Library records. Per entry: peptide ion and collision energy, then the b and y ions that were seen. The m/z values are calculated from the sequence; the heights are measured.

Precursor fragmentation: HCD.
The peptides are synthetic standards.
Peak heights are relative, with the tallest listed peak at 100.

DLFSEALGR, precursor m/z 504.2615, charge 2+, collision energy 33
175.119	4	y(1)
229.118	29	b(2)
232.140	8	y(2)
345.224	8	y(3)
376.187	4	b(3)
390.206	2	y(7)²⁺
416.262	27	y(4)
545.304	30	y(5)
632.336	100	y(6)
779.405	85	y(7)

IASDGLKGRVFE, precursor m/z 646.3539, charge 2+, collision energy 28
148.060	9	y(1)
185.128	28	b(2)
272.160	5	b(3)
295.129	8	y(2)
368.211	3	y(6)²⁺
387.187	16	b(4)
394.197	1	y(3)
424.753	1	y(7)²⁺
444.209	9	b(5)
449.759	5	b(9)²⁺
453.264	34	y(8)²⁺
499.293	10	b(10)²⁺
510.777	16	y(9)²⁺
550.298	2	y(4)
554.293	80	y(10)²⁺
557.293	7	b(6)
572.827	26	b(11)²⁺
589.812	100	y(11)²⁺
607.320	39	y(5)
685.388	3	b(7)
735.415	39	y(6)
742.409	1	b(8)
848.499	6	y(7)
898.510	2	b(9)
905.520	35	y(8)
997.579	3	b(10)
1020.547	9	y(9)
1107.579	22	y(10)
1178.616	7	y(11)

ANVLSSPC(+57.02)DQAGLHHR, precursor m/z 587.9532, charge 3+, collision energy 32
175.119	15	y(1)
186.087	61	b(2)
225.122	2	y(3)²⁺
285.156	26	b(3)
312.178	13	y(2)
398.240	2	b(4)
409.723	1	y(7)²⁺
449.237	11	y(3)
467.236	3	y(8)²⁺
547.251	8	y(9)²⁺
562.321	3	y(4)
595.778	100	y(10)²⁺
619.342	14	y(5)
639.294	26	y(11)²⁺
682.810	31	y(12)²⁺
690.379	13	y(6)
739.352	28	y(13)²⁺
788.886	8	y(14)²⁺
818.438	13	y(7)
933.465	10	y(8)
1093.496	8	y(9)
1190.548	11	y(10)

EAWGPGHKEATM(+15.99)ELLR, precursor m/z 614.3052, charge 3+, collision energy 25
201.087	12	b(2)
387.166	6	b(3)
444.188	12	b(4)
553.797	12	y(9)²⁺
677.365	6	y(5)
699.364	59	y(12)²⁺
727.875	100	y(13)²⁺
778.413	6	y(6)
820.914	71	y(14)²⁺

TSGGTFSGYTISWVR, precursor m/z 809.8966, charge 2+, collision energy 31
175.119	14	y(1)
189.087	11	b(2)
246.108	2	b(3)
274.187	9	y(2)
303.130	7	b(4)
404.178	4	b(5)
460.267	8	y(3)
547.299	29	y(4)
551.246	3	b(6)
660.383	14	y(5)
761.430	36	y(6)
924.494	21	y(7)
981.515	69	y(8)
1068.547	100	y(9)
1215.616	61	y(10)
1316.663	14	y(11)
1373.685	7	y(12)
1430.706	16	y(13)